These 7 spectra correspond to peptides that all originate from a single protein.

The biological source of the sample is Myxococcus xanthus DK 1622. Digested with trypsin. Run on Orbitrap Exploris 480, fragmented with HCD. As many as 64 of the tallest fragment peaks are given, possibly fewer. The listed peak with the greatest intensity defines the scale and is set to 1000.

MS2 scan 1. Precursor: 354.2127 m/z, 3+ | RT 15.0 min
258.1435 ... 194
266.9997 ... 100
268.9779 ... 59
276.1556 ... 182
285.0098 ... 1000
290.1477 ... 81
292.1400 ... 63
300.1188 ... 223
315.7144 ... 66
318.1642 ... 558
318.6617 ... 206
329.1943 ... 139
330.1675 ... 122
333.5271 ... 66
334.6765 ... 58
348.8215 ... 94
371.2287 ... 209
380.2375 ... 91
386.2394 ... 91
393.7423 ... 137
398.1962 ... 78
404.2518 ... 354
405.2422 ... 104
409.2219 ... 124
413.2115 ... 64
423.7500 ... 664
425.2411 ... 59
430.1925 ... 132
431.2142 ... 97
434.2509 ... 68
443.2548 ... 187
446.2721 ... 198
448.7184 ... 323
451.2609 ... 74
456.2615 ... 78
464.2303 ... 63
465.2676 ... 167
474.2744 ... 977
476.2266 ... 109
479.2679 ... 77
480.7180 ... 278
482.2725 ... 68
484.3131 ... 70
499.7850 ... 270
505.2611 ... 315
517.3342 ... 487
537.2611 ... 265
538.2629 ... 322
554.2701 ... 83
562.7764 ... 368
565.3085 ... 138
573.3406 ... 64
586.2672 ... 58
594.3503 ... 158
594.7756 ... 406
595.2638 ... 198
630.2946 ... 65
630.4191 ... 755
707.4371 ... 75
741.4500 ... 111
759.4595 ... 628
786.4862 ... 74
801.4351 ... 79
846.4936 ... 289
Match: ITSELLKEK, probability 99%
Fragment matches:
258.1435 ... 194 <y2-H2O>
266.9997 ... 100 <none>
268.9779 ... 59 <none>
276.1556 ... 182 <y2>
285.0098 ... 1000 <none>
290.1477 ... 81 <none>
292.1400 ... 63 <none>
300.1188 ... 223 <none>
315.7144 ... 66 <y5^2>
318.1642 ... 558 <none>
318.6617 ... 206 <none>
329.1943 ... 139 <none>
330.1675 ... 122 <int SEL>
333.5271 ... 66 <none>
334.6765 ... 58 <none>
348.8215 ... 94 <none>
371.2287 ... 209 <y6-H2O^2>
380.2375 ... 91 <y6^2>
386.2394 ... 91 <y3-H2O>
393.7423 ... 137 <none>
398.1962 ... 78 <none>
404.2518 ... 354 <y3>
405.2422 ... 104 <none>
409.2219 ... 124 <none>
413.2115 ... 64 <none>
423.7500 ... 664 <y7^2>
425.2411 ... 59 <none>
430.1925 ... 132 <none>
431.2142 ... 97 <b4>
434.2509 ... 68 <none>
443.2548 ... 187 <none>
446.2721 ... 198 <none>
448.7184 ... 323 <none>
451.2609 ... 74 <none>
456.2615 ... 78 <none>
464.2303 ... 63 <none>
465.2676 ... 167 <y8-H2O^2>
474.2744 ... 977 <y8^2>
476.2266 ... 109 <none>
479.2679 ... 77 <none>
480.7180 ... 278 <none>
482.2725 ... 68 <none>
484.3131 ... 70 <int ELLK>
499.7850 ... 270 <none>
505.2611 ... 315 <none>
517.3342 ... 487 <y4>
537.2611 ... 265 <none>
538.2629 ... 322 <none>
554.2701 ... 83 <none>
562.7764 ... 368 <none>
565.3085 ... 138 <none>
573.3406 ... 64 <none>
586.2672 ... 58 <none>
594.3503 ... 158 <none>
594.7756 ... 406 <none>
595.2638 ... 198 <none>
630.2946 ... 65 <none>
630.4191 ... 755 <y5>
707.4371 ... 75 <none>
741.4500 ... 111 <y6-H2O>
759.4595 ... 628 <y6>
786.4862 ... 74 <none>
801.4351 ... 79 <none>
846.4936 ... 289 <y7>

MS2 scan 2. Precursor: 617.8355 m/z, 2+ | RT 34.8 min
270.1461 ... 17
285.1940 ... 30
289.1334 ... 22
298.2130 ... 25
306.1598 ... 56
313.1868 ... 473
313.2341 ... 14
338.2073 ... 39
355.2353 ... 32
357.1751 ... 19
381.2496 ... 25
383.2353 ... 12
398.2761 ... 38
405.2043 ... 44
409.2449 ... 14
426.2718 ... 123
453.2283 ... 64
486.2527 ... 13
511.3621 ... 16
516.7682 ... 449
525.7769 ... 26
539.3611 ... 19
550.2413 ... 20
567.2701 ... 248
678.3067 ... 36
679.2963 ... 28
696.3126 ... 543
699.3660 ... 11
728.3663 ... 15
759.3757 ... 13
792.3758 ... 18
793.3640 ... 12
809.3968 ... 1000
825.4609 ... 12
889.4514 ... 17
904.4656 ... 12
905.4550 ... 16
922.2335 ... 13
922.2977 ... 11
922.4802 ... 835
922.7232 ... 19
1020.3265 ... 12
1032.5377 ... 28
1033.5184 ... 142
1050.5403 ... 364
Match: ALQILENFMR, probability 99%
Fragment matches:
270.1461 ... 17 <none>
285.1940 ... 30 <a3>
289.1334 ... 22 <y2-NH3>
298.2130 ... 25 <none>
306.1598 ... 56 <y2>
313.1868 ... 473 <b3>
313.2341 ... 14 <none>
338.2073 ... 39 <none>
355.2353 ... 32 <int LQI>
357.1751 ... 19 <int LEN>
381.2496 ... 25 <none>
383.2353 ... 12 <none>
398.2761 ... 38 <a4>
405.2043 ... 44 <y6^2>
409.2449 ... 14 <b4-NH3>
426.2718 ... 123 <b4>
453.2283 ... 64 <y3>
486.2527 ... 13 <none>
511.3621 ... 16 <a5>
516.7682 ... 449 <y8-H2O^2>
525.7769 ... 26 <y8^2>
539.3611 ... 19 <b5>
550.2413 ... 20 <y4-NH3>
567.2701 ... 248 <y4>
678.3067 ... 36 <y5-H2O>
679.2963 ... 28 <none>
696.3126 ... 543 <y5>
699.3660 ... 11 <none>
728.3663 ... 15 <none>
759.3757 ... 13 <none>
792.3758 ... 18 <y6-NH3>
793.3640 ... 12 <none>
809.3968 ... 1000 <y6>
825.4609 ... 12 <none>
889.4514 ... 17 <none>
904.4656 ... 12 <y7-H2O>
905.4550 ... 16 <y7-NH3>
922.2335 ... 13 <none>
922.2977 ... 11 <none>
922.4802 ... 835 <y7>
922.7232 ... 19 <none>
1020.3265 ... 12 <none>
1032.5377 ... 28 <y8-H2O>
1033.5184 ... 142 <y8-NH3>
1050.5403 ... 364 <y8>

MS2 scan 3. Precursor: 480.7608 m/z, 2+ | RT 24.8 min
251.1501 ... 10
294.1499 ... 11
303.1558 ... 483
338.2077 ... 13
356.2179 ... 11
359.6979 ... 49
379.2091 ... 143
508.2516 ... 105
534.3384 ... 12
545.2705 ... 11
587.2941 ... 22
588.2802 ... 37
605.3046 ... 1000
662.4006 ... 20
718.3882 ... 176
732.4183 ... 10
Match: ELLPEGFR, probability 99%
Fragment matches:
251.1501 ... 10 <none>
294.1499 ... 11 <y5-H2O^2>
303.1558 ... 483 <y5^2>
338.2077 ... 13 <b3-H2O>
356.2179 ... 11 <b3>
359.6979 ... 49 <y6^2>
379.2091 ... 143 <y3>
508.2516 ... 105 <y4>
534.3384 ... 12 <none>
545.2705 ... 11 <none>
587.2941 ... 22 <y5-H2O>
588.2802 ... 37 <y5-NH3>
605.3046 ... 1000 <y5>
662.4006 ... 20 <none>
718.3882 ... 176 <y6>
732.4183 ... 10 <none>

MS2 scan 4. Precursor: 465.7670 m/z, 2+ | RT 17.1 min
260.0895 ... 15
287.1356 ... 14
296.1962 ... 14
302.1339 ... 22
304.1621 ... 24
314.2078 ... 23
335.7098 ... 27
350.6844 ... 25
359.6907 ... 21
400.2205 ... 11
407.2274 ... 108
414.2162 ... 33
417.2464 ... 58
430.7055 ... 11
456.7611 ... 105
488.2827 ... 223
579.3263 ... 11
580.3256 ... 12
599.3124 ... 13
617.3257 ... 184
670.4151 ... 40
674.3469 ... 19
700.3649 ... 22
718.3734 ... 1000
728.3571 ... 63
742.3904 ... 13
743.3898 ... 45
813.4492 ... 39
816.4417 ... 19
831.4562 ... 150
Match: VLTEALER, probability 99%
Fragment matches:
260.0895 ... 15 <none>
287.1356 ... 14 <y2-NH3>
296.1962 ... 14 <b3-H2O>
302.1339 ... 22 <int TEA>
304.1621 ... 24 <y2>
314.2078 ... 23 <b3>
335.7098 ... 27 <none>
350.6844 ... 25 <y6-H2O^2>
359.6907 ... 21 <y6^2>
400.2205 ... 11 <y3-NH3>
407.2274 ... 108 <y7-H2O^2>
414.2162 ... 33 <none>
417.2464 ... 58 <y3>
430.7055 ... 11 <none>
456.7611 ... 105 <parent-H2O^2>
488.2827 ... 223 <y4>
579.3263 ... 11 <none>
580.3256 ... 12 <none>
599.3124 ... 13 <y5-H2O>
617.3257 ... 184 <y5>
670.4151 ... 40 <none>
674.3469 ... 19 <none>
700.3649 ... 22 <y6-H2O>
718.3734 ... 1000 <y6>
728.3571 ... 63 <none>
742.3904 ... 13 <none>
743.3898 ... 45 <none>
813.4492 ... 39 <y7-H2O>
816.4417 ... 19 <none>
831.4562 ... 150 <y7>

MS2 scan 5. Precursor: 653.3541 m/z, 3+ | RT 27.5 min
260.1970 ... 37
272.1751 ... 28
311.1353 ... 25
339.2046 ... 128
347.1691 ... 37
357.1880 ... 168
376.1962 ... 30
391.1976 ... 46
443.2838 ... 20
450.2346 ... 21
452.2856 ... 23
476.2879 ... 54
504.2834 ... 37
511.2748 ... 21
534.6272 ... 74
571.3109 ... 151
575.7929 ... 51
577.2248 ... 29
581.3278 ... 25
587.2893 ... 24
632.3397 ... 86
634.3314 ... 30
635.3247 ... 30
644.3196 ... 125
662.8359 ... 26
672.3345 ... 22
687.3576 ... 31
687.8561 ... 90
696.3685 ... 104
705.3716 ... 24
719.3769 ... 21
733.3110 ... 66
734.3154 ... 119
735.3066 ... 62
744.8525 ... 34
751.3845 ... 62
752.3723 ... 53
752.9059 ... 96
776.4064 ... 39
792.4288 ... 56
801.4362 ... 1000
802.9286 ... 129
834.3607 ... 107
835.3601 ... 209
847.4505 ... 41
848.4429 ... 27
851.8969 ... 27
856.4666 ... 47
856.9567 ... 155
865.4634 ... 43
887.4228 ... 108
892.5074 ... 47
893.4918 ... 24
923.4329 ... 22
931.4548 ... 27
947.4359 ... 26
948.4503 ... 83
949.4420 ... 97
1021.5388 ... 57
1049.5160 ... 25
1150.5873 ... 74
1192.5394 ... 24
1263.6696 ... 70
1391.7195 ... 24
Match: DLQPLQLEEGGRGFGTLK, probability 90%
Fragment matches:
260.1970 ... 37 <y2>
272.1751 ... 28 <none>
311.1353 ... 25 <none>
339.2046 ... 128 <int LQP>
347.1691 ... 37 <none>
357.1880 ... 168 <none>
376.1962 ... 30 <none>
391.1976 ... 46 <none>
443.2838 ... 20 <none>
450.2346 ... 21 <none>
452.2856 ... 23 <int LQPL>
476.2879 ... 54 <none>
504.2834 ... 37 <none>
511.2748 ... 21 <y10^2>
534.6272 ... 74 <y15^3>
571.3109 ... 151 <none>
575.7929 ... 51 <y11^2>
577.2248 ... 29 <none>
581.3278 ... 25 <int PLQLE>
587.2893 ... 24 <none>
632.3397 ... 86 <y12^2>
634.3314 ... 30 <none>
635.3247 ... 30 <none>
644.3196 ... 125 <none>
662.8359 ... 26 <none>
672.3345 ... 22 <none>
687.3576 ... 31 <y13-H2O^2>
687.8561 ... 90 <y13-NH3^2>
696.3685 ... 104 <y13^2>
705.3716 ... 24 <none>
719.3769 ... 21 <none>
733.3110 ... 66 <none>
734.3154 ... 119 <none>
735.3066 ... 62 <none>
744.8525 ... 34 <none>
751.3845 ... 62 <none>
752.3723 ... 53 <none>
752.9059 ... 96 <y14^2>
776.4064 ... 39 <none>
792.4288 ... 56 <y15-H2O^2>
801.4362 ... 1000 <y15^2>
802.9286 ... 129 <none>
834.3607 ... 107 <none>
835.3601 ... 209 <none>
847.4505 ... 41 <none>
848.4429 ... 27 <none>
851.8969 ... 27 <none>
856.4666 ... 47 <y16-H2O^2>
856.9567 ... 155 <y16-NH3^2>
865.4634 ... 43 <y16^2>
887.4228 ... 108 <none>
892.5074 ... 47 <y9>
893.4918 ... 24 <none>
923.4329 ... 22 <none>
931.4548 ... 27 <none>
947.4359 ... 26 <none>
948.4503 ... 83 <none>
949.4420 ... 97 <none>
1021.5388 ... 57 <y10>
1049.5160 ... 25 <b9-NH3>
1150.5873 ... 74 <y11>
1192.5394 ... 24 <none>
1263.6696 ... 70 <y12>
1391.7195 ... 24 <y13>

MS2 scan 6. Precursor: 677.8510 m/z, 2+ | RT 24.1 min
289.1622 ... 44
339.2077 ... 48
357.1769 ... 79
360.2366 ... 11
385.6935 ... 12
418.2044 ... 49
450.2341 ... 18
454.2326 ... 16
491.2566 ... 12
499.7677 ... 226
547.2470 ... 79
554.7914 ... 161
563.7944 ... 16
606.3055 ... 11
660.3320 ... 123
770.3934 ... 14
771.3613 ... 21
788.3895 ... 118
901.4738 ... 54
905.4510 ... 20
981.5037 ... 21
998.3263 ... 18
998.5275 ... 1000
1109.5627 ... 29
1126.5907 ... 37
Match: DLQPLQLEEGGR, probability 99%
Fragment matches:
289.1622 ... 44 <y3>
339.2077 ... 48 <none>
357.1769 ... 79 <b3>
360.2366 ... 11 <none>
385.6935 ... 12 <y7-H2O^2>
418.2044 ... 49 <y4>
450.2341 ... 18 <none>
454.2326 ... 16 <b4>
491.2566 ... 12 <y9-NH3^2>
499.7677 ... 226 <y9^2>
547.2470 ... 79 <y5>
554.7914 ... 161 <y10-H2O^2>
563.7944 ... 16 <y10^2>
606.3055 ... 11 <none>
660.3320 ... 123 <y6>
770.3934 ... 14 <none>
771.3613 ... 21 <y7-NH3>
788.3895 ... 118 <y7>
901.4738 ... 54 <y8>
905.4510 ... 20 <none>
981.5037 ... 21 <y9-NH3>
998.3263 ... 18 <none>
998.5275 ... 1000 <y9>
1109.5627 ... 29 <y10-NH3>
1126.5907 ... 37 <y10>

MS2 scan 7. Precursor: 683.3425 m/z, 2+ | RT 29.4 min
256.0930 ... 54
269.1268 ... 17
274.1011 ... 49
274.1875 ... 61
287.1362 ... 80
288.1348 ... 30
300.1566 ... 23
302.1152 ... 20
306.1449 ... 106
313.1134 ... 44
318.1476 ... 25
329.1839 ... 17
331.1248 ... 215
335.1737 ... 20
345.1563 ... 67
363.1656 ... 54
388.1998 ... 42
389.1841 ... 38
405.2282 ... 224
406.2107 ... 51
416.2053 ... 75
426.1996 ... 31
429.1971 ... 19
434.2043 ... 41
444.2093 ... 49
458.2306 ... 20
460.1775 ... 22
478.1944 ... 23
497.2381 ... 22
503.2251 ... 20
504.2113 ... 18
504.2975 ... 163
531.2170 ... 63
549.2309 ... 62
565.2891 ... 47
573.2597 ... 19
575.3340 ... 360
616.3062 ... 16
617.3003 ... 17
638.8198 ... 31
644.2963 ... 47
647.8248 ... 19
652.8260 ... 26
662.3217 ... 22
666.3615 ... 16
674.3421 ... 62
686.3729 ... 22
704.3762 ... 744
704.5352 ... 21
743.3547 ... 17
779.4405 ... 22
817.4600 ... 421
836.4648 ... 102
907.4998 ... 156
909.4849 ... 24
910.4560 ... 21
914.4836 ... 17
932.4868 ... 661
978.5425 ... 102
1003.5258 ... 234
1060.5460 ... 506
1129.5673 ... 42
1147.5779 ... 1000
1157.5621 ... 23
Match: AFSGADIEAVMVR, probability 99%
Fragment matches:
256.0930 ... 54 <none>
269.1268 ... 17 <none>
274.1011 ... 49 <none>
274.1875 ... 61 <y2>
287.1362 ... 80 <none>
288.1348 ... 30 <b3-H2O>
300.1566 ... 23 <int ADI>
302.1152 ... 20 <none>
306.1449 ... 106 <b3>
313.1134 ... 44 <none>
318.1476 ... 25 <none>
329.1839 ... 17 <none>
331.1248 ... 215 <int SGAD>
335.1737 ... 20 <a4>
345.1563 ... 67 <b4-H2O>
363.1656 ... 54 <b4>
388.1998 ... 42 <y3-NH3>
389.1841 ... 38 <none>
405.2282 ... 224 <y3>
406.2107 ... 51 <a5>
416.2053 ... 75 <none>
426.1996 ... 31 <none>
429.1971 ... 19 <int ADIE>
434.2043 ... 41 <b5>
444.2093 ... 49 <none>
458.2306 ... 20 <y8-NH3^2>
460.1775 ... 22 <none>
478.1944 ... 23 <none>
497.2381 ... 22 <none>
503.2251 ... 20 <none>
504.2113 ... 18 <none>
504.2975 ... 163 <y4>
531.2170 ... 63 <b6-H2O>
549.2309 ... 62 <b6>
565.2891 ... 47 <y11-H2O^2>
573.2597 ... 19 <none>
575.3340 ... 360 <y5>
616.3062 ... 16 <none>
617.3003 ... 17 <none>
638.8198 ... 31 <y12-H2O^2>
644.2963 ... 47 <none>
647.8248 ... 19 <y12^2>
652.8260 ... 26 <none>
662.3217 ... 22 <none>
666.3615 ... 16 <none>
674.3421 ... 62 <parent-H2O^2>
686.3729 ... 22 <none>
704.3762 ... 744 <y6>
704.5352 ... 21 <none>
743.3547 ... 17 <none>
779.4405 ... 22 <none>
817.4600 ... 421 <y7>
836.4648 ... 102 <none>
907.4998 ... 156 <none>
909.4849 ... 24 <none>
910.4560 ... 21 <none>
914.4836 ... 17 <y8-H2O>
932.4868 ... 661 <y8>
978.5425 ... 102 <none>
1003.5258 ... 234 <y9>
1060.5460 ... 506 <y10>
1129.5673 ... 42 <y11-H2O>
1147.5779 ... 1000 <y11>
1157.5621 ... 23 <none>

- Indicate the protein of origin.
  Uncharacterized AAA domain-containing protein ycf46 (MXAN_5695, Q1D0J0).

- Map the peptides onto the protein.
  DLQPLQLEEGGR (43-54), DLQPLQLEEGGRGFGTLK (43-60), ALQILENFMR (120-129), VLTEALER (256-263), ITSELLKEK (267-275), AFSGADIEAVMVR (496-508), ELLPEGFR (557-564).

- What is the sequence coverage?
  Out of 585 residues, 66; that is 11%.